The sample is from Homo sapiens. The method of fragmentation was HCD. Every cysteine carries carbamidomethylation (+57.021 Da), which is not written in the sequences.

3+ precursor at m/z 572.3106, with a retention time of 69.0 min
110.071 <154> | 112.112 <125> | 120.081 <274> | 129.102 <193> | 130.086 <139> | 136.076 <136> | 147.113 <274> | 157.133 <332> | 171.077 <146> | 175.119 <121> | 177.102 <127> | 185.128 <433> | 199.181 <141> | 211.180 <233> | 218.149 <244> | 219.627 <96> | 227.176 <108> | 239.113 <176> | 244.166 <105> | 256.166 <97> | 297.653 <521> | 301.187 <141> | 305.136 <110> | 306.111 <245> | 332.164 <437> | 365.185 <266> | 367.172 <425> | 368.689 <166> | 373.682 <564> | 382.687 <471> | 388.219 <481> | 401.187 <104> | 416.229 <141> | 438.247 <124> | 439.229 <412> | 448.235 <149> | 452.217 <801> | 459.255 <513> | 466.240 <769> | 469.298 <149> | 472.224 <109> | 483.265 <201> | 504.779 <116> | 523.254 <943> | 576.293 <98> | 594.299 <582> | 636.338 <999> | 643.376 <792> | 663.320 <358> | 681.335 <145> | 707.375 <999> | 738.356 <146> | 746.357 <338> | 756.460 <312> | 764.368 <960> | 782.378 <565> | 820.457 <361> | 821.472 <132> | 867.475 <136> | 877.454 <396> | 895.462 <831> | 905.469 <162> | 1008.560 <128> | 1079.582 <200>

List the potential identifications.
HTQVQSTLLALASM(ox)AK, 0.99

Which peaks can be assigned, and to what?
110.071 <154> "immonium H" | 112.112 <125> "unknown" | 120.081 <274> "unknown" | 129.102 <193> "y1-H2O" | 130.086 <139> "y1-NH3" | 136.076 <136> "unknown" | 147.113 <274> "y1" | 157.133 <332> "int LA-CO" | 171.077 <146> "unknown" | 175.119 <121> "unknown" | 177.102 <127> "unknown" | 185.128 <433> "int LA" | 199.181 <141> "int LL-CO" | 211.180 <233> "unknown" | 218.149 <244> "y2" | 219.627 <96> "unknown" | 227.176 <108> "int LL" | 239.113 <176> "b2" | 244.166 <105> "unknown" | 256.166 <97> "int ALA" | 297.653 <521> "b5++" | 301.187 <141> "y3-CH4SO" | 305.136 <110> "unknown" | 306.111 <245> "int ASM(ox)" | 332.164 <437> "b6-H2O++" | 365.185 <266> "y3" | 367.172 <425> "b3" | 368.689 <166> "unknown" | 373.682 <564> "unknown" | 382.687 <471> "b7-H2O++" | 388.219 <481> "y4-CH4SO" | 401.187 <104> "unknown" | 416.229 <141> "unknown" | 438.247 <124> "a4" | 439.229 <412> "b8-H2O++" | 448.235 <149> "b8++" | 452.217 <801> "y4" | 459.255 <513> "y5-CH4SO" | 466.240 <769> "b4" | 469.298 <149> "unknown" | 472.224 <109> "unknown" | 483.265 <201> "unknown" | 504.779 <116> "b9++" | 523.254 <943> "y5" | 576.293 <98> "b5-H2O" | 594.299 <582> "b5" | 636.338 <999> "y6" | 643.376 <792> "y7-CH4SO" | 663.320 <358> "b6-H2O" | 681.335 <145> "b6" | 707.375 <999> "y7" | 738.356 <146> "unknown" | 746.357 <338> "unknown" | 756.460 <312> "y8-CH4SO" | 764.368 <960> "b7-H2O" | 782.378 <565> "b7" | 820.457 <361> "y8" | 821.472 <132> "unknown" | 867.475 <136> "unknown" | 877.454 <396> "b8-H2O" | 895.462 <831> "b8" | 905.469 <162> "unknown" | 1008.560 <128> "unknown" | 1079.582 <200> "b10"

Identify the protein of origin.
Calponin-1 (CNN1, P51911), residues 117 to 132.

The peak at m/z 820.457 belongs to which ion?
Assignment for m/z 820.457: y8, i.e. the last 8 residues (LALASMAK), charge 1+.

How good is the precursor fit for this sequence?
Calculation gives m/z 572.3101, hence an error of +0.9 ppm.

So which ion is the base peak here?
Peak m/z 636.338 -> y6: the last 6 residues (LASMAK), charge 1+.